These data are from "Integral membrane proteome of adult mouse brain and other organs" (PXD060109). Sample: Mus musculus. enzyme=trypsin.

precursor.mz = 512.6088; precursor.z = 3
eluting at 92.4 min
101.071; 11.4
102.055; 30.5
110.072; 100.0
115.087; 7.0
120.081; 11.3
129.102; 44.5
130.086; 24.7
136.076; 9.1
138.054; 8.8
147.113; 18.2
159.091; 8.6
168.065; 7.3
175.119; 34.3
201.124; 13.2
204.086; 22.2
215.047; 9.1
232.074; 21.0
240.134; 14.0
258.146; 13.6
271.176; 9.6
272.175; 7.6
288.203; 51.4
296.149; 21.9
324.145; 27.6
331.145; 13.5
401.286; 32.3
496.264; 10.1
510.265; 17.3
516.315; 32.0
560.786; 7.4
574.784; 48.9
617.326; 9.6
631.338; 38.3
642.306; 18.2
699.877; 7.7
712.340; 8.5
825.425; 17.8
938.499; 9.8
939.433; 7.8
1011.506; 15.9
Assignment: HWLFGH(cam)ALEIQK 0.65
Ions assigned: y1 +K 147.113, y11++ 699.877, b2 +HW 324.145, b8++ 510.265, b9++ +E 574.784, b10++ +I 631.338, y1-H2O 129.102, y1-NH3 130.086, y2-NH3 258.146, a2 296.149, Imm-Q 101.071, Imm-E 102.055, Imm-H 110.072, Imm-F 120.081, Imm-W 159.091